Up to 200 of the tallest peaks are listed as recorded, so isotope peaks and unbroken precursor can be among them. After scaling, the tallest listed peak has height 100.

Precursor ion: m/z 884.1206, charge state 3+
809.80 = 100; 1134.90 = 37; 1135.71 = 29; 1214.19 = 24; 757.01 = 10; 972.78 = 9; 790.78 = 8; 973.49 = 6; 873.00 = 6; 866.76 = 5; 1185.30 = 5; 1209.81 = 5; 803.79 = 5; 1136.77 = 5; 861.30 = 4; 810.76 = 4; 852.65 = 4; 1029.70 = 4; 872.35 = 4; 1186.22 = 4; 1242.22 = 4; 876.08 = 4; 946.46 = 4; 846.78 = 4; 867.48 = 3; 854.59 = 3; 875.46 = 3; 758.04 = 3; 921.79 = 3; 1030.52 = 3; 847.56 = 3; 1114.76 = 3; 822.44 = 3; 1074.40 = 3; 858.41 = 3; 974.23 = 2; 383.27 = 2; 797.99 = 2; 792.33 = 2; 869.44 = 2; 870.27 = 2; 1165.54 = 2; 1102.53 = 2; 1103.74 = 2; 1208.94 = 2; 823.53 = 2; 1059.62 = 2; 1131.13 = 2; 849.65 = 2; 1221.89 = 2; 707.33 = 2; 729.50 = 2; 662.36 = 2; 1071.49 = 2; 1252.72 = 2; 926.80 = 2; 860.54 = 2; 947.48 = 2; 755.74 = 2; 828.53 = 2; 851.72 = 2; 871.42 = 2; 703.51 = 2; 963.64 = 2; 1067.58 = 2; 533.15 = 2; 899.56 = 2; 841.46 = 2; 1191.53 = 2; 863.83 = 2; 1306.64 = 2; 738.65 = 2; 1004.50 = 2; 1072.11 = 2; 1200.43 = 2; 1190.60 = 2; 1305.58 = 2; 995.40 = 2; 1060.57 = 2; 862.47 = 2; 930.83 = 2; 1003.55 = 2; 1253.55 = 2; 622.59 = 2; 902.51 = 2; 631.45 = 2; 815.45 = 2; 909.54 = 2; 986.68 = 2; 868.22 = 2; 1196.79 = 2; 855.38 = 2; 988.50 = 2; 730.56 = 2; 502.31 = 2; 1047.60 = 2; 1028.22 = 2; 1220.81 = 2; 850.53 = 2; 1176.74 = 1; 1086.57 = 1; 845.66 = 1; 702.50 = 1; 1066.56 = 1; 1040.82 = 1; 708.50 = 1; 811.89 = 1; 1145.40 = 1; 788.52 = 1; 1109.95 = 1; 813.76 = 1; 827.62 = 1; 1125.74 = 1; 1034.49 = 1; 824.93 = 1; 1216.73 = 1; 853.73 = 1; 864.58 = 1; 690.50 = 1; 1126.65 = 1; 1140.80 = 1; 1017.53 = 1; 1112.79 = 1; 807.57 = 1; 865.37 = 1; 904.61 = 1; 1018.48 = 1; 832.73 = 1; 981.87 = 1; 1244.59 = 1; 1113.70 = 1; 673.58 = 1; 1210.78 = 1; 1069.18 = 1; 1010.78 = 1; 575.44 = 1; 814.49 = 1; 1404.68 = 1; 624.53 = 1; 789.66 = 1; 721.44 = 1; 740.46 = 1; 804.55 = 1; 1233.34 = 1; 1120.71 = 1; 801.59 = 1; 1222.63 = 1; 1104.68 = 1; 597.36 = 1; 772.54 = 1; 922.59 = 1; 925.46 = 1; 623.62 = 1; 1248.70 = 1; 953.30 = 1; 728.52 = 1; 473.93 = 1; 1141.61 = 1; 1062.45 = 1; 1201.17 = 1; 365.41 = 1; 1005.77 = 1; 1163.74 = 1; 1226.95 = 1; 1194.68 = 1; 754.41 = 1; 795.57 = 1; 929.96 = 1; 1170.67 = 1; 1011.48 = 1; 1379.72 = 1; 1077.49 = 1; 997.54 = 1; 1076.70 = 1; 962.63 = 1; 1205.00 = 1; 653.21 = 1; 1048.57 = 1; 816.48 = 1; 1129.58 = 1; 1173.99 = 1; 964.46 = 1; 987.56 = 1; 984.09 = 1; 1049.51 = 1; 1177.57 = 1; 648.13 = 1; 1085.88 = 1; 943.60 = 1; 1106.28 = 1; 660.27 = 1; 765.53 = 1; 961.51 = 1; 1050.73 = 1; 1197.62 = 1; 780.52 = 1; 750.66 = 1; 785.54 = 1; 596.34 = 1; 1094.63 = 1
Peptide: APLTPLNPNSGLAVDMIHFEGLESK
Certainty: confident
PTMs: none
Precursor error: -2.7 ppm
Intensity explained: 35%
Bond coverage: 8 of 24
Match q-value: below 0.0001
Neutral mass: 2649.340 Da
Order taken from the database: A1-L3, P5-L6, P8-I17, E20-S24
Labelled peaks: 383.27: b4; 662.36: y6; 707.33: b7; 757.01: y21 3+; 790.78: y22 3+; 792.33: y7-NH3; 809.80: y7; 810.76: y7 13C; 946.46: y8; 947.48: y8 13C; 972.78: y18 2+; 1029.70: y19 2+; 1134.90: y21 2+; 1185.30: y22 2+; 1252.72: b24 2+

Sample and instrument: Sample species: Magallana gigas. Recorded for this sample: material: gill mitochondria; extract: phosphoprotein-enriched mitochondrial proteins. Digest: trypsin. The fragment scans are low resolution (about ±0.5 m/z).